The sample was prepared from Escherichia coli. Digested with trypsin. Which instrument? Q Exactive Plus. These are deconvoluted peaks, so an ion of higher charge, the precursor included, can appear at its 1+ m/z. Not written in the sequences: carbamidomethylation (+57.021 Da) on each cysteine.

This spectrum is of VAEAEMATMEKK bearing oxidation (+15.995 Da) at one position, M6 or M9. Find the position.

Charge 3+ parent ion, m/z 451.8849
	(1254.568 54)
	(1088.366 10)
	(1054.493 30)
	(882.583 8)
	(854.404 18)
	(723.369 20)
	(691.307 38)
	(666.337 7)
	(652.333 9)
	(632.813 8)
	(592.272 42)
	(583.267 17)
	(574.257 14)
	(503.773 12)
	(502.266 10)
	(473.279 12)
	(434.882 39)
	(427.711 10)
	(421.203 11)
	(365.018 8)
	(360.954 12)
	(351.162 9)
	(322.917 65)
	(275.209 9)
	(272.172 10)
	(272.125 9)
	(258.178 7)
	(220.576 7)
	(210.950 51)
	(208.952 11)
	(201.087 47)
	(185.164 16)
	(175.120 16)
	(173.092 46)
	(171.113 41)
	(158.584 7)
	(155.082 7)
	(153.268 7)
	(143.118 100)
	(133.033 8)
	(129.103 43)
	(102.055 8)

It is on M9, making the peptide VAEAEMATM(ox)EKK. Localization to M9 is in line with y5 at 652.333 and y6 at 723.369; localization to M6 is not.

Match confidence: 0.99
Ion assignments: {"275.21": "y2", "652.33": "y5", "723.37": "y6", "854.40": "y7", "427.71": "y7^2", "1054.49": "y9", "592.27": "y10^2", "1254.57": "y11", "171.11": "b2", "129.10": "y1-H2O", "258.18": "y2-NH3", "583.27": "y10-H2O^2", "143.12": "a2", "272.13": "int(AEA)", "102.06": "imm E"}